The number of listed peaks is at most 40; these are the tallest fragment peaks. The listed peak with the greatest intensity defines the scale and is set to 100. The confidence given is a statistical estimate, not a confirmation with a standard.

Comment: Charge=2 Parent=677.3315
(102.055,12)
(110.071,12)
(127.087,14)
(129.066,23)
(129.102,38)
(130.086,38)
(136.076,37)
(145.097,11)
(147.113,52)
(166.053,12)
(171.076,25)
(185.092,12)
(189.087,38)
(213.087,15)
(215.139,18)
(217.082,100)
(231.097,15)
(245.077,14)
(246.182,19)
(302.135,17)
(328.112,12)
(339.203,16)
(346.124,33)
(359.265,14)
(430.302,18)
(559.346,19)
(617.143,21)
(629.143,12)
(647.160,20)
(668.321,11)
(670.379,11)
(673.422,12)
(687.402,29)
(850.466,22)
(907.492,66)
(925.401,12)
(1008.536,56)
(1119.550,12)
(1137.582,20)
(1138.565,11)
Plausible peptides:
1. TN[Deamidated]ETGYQEAIVK, probability 0.99
Mods: deamidation on N2 | Elemental formula: C58H92N14O23 | Monoisotopic mass: 1352.6460 Da | Backbone bonds with an ion: 10 of 11 | Protein: Calcium uptake protein 2, mitochondrial (MICU2, Q8IYU8) | Residues: 215-226 | Protein's organism: Homo sapiens
Peak assignments: 102.055 -> Imm-E, 129.102 -> y1-H2O, 130.086 -> y1-NH3, 136.076 -> Imm-Y, 147.113 -> y1, 189.087 -> a2, 213.087 -> int(ET-H2O), 217.082 -> b2, 231.097 -> int(ET), 245.077 -> int(N[Deamidated]E), 246.182 -> y2, 328.112 -> b3-H2O, 346.124 -> b3, 359.265 -> y3, 430.302 -> y4, 559.346 -> y5, 668.321 -> parent-H2O++, 670.379 -> y6-NH3, 687.402 -> y6, 850.466 -> y7, 907.492 -> y8, 1008.536 -> y9, 1137.582 -> y10

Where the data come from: Sample organism: Homo sapiens. Experimental condition: material: colorectal tissue, microdissected cells (FFPE); clinical group: adenoma. Protein digestion was performed with trypsin. Which fragmentation method? HCD.